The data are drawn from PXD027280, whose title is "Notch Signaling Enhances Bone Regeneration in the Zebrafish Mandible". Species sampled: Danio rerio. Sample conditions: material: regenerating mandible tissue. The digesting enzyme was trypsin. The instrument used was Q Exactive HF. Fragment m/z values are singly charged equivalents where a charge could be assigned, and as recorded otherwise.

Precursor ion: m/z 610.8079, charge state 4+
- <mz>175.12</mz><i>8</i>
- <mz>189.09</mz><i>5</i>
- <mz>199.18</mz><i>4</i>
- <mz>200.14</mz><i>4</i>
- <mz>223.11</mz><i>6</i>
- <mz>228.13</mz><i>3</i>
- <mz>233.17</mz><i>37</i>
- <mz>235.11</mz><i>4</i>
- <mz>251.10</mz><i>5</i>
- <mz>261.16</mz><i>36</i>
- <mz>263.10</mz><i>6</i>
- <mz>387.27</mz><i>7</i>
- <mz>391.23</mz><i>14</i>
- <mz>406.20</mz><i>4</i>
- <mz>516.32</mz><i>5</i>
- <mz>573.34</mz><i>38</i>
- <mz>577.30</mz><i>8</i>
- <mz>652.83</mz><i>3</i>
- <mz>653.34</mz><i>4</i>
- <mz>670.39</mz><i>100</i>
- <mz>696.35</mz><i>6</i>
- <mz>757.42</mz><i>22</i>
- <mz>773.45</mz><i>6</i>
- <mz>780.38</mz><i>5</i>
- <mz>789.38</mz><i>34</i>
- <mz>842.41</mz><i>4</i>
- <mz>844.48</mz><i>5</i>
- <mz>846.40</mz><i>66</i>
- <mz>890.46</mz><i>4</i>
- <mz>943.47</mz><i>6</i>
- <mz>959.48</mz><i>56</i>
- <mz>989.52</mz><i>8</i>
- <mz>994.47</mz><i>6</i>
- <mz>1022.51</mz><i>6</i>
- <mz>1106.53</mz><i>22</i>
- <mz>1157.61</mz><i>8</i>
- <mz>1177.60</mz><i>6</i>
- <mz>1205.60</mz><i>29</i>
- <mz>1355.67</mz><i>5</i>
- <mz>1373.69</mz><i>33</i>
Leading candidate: DTPLEHHLYVVSYESPGEIVR - 99%
Formula: C110H166N28O35
Theoretical neutral mass: 2439.2070 Da
Matched intensity: 48%
Bonds covered: 11 of 20
From protein: Dipeptidyl peptidase 9 (dpp9, A0A2R8QP51)
Observed mass: 2439.202 Da
Marked peaks:
175.12	y1
189.09	a2
223.11	int. SY-CO
251.10	int. SY
387.27	y3
516.32	y4
573.34	y5
652.83	b11²⁺
670.39	y6
696.35	b12²⁺
757.42	y7
842.41	b14²⁺
943.47	b8
1106.53	b9
1177.60	a10
1205.60	b10
1373.69	b12-H2O